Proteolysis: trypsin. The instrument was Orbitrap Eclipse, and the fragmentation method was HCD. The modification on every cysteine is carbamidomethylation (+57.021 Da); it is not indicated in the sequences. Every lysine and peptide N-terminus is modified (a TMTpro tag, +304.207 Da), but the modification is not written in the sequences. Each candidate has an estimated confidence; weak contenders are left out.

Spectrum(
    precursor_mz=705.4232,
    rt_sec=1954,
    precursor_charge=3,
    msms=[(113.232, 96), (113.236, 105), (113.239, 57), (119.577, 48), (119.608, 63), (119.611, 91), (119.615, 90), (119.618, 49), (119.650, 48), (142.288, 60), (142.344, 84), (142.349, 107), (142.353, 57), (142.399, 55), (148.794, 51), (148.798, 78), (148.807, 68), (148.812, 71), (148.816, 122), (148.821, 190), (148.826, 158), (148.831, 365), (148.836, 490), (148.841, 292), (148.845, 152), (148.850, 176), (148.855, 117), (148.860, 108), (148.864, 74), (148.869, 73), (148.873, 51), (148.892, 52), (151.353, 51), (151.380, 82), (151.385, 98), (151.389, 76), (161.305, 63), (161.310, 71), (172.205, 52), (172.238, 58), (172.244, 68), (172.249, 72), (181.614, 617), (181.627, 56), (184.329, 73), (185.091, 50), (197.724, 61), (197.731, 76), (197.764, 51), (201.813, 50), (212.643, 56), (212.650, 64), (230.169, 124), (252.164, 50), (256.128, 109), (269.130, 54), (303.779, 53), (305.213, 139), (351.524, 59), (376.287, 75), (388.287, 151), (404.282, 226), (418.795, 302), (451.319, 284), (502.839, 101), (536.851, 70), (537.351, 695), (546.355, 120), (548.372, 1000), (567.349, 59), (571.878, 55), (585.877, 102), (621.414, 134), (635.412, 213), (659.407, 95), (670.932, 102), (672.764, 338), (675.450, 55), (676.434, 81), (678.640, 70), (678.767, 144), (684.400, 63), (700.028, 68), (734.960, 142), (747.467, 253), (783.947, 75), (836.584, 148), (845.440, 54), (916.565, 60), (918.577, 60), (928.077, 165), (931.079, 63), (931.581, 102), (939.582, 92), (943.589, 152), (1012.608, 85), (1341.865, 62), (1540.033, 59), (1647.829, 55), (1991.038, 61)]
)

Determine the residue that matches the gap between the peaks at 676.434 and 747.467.
The peaks are 71.033 apart, matching alanine (A) with residue mass 71.037.

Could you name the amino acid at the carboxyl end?
K = lysine.

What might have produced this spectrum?
#1 VKPAS[+79.9663]PVAQPK 99%

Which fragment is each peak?
| m/z | ion |
|---|---|
| 451.319 | y1 |
| 548.372 | y2 |
| 676.434 | y3 |
| 747.467 | y4 |
| 943.589 | y6 |
| 404.282 | b1 |
| 836.584 | b2 |
| 418.795 | b2^2 |
| 502.839 | b4^2 |
| 684.400 | b7^2 |
| 783.947 | b9^2 |
| 659.407 | y3-17 |
| 1012.608 | y7-98 |
| 537.351 | b5-98^2 |
| 585.877 | b6-98^2 |
| 635.412 | b7-98^2 |
| 670.932 | b8-98^2 |
| 734.960 | b9-98^2 |
| 376.287 | a1 |
| 672.764 | precursor-98^3 |
| 305.213 | intact tag |

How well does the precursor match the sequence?
The m/z calculates to 705.4233, so the error is -0.2 ppm.

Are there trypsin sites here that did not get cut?
None.

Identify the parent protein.
RNA-binding protein 33 (RBM33, Q96EV2), residues 761 to 771.

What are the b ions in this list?
b1, b2, b4, b7 and b9.